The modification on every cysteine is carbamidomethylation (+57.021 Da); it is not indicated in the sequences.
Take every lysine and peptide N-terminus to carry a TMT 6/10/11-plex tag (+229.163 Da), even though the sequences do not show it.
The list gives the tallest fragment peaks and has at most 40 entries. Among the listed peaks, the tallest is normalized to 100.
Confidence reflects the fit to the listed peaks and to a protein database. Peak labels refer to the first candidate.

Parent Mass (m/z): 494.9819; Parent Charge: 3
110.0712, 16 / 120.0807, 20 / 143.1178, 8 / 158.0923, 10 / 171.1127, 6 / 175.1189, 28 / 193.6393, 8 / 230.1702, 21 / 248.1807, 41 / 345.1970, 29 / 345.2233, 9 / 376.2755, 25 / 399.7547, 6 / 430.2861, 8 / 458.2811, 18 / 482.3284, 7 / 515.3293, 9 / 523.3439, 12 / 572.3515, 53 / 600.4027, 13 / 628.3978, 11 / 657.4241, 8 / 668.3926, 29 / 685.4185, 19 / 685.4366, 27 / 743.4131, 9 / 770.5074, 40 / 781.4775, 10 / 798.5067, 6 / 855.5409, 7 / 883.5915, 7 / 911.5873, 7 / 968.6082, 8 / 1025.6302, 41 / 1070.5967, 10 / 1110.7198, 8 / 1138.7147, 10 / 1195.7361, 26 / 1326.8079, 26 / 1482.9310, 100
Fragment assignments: y1 +R = 175.1189; y3 +GL = 345.2233; y5 +GL = 515.3293; y6 +G = 572.3515; y7 +L = 685.4366; y9 +GI = 855.5409; b1²⁺ +R = 193.6393; b3 +LE = 628.3978; b4 +G = 685.4185; b5 +I = 798.5067; b5²⁺ = 399.7547; b6 +L = 911.5873; b7 +G = 968.6082; b8 +G = 1025.6302; b9 +L = 1138.7147; b10 +G = 1195.7361; y1-NH3 = 158.0923; b2-NH3 = 482.3284; b4-NH3 = 668.3926; b5-NH3 = 781.4775; a3 = 600.4027; a4 = 657.4241; a5 = 770.5074; a6 = 883.5915; a9 = 1110.7198; prec = 1482.9310; internal GI-CO = 143.1178; internal GI = 171.1127; cleaved tag = 230.1702
First choice: RLEGILGGLGLR
How sure: very strong, 99%
Monoisotopic mass: 1481.9245 Da
Error: -0.4 ppm
Share of listed intensity explained: 72%
Protein: Haloacid dehalogenase-like hydrolase domain-containing protein 3 (HDHD3, Q9BSH5)

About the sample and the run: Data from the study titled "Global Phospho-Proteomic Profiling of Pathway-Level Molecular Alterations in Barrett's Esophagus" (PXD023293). This sample is of Homo sapiens origin. Recorded for this sample: material: esophageal biopsy; multiplexed: Barrett's esophagus, paired adjacent normal and non-Barrett's control biopsies. Proteins were subjected to digestion with trypsin. The mass spectrometer used for acquisition was Q Exactive HF-X. The software merged each recognised isotope cluster into one peak at charge 1.